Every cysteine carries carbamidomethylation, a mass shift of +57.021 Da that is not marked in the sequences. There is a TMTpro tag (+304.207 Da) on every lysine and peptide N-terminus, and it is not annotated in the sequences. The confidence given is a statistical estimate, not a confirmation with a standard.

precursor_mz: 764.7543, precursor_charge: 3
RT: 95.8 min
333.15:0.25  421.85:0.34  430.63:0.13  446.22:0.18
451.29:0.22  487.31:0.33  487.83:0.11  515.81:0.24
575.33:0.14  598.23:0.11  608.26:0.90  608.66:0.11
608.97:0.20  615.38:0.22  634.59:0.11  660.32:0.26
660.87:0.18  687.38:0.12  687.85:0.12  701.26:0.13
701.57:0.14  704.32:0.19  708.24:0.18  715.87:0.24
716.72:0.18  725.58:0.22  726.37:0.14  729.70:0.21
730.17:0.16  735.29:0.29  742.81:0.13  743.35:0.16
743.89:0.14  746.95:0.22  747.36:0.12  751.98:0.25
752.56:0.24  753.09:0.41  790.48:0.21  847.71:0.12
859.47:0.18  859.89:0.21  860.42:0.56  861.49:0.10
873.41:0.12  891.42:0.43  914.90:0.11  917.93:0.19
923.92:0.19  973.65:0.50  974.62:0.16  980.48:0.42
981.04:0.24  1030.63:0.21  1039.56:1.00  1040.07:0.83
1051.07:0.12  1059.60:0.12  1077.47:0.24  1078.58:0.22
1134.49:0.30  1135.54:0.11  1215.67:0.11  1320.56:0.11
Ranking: {"EILTVIGQGWTNTEISAR": "99%"}
Mods: only the fixed ones | Elemental formula: C95[13C]7H167N25[15N]2O32 | Error: -1.5 ppm | Matched intensity: 43% | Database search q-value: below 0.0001 | Protein match: Putative two-component system response regulator (KY5_3847, A0A291QBN3) | Residues: 165-182 | Taxon: Streptomyces formicae | Measured neutral mass: 2291.241 Da
Fragment ions: 333.15 y3, 446.22 y4, 487.31 b6²⁺, 575.33 y5, 608.26 b9²⁺, 660.32 b3 or y12²⁺, 701.57 b10²⁺, 751.98 b11²⁺, 790.48 y7, 859.89 b13²⁺, 860.42 b5, 861.49 b5 iso1, 873.41 y16²⁺ or y8-H2O, 891.42 y8, 914.90 b14-H2O²⁺, 923.92 b14²⁺, 973.65 b6, 974.62 b6 iso1, 980.48 b15²⁺, 1030.63 b7, 1059.60 b17²⁺, 1077.47 y9, 1134.49 y10, 1135.54 y10 iso1, 1215.67 b9

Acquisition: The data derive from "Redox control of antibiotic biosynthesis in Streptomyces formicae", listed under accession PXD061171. The sample was obtained from Streptomyces formicae. Conditions of this sample: material: whole-cell biomass; medium: SFM agar; time: 5 days growth. The sample was digested using trypsin. Precursors were fragmented using CID; instrument: Orbitrap Eclipse. Fragment m/z values are accurate only to about 0.5.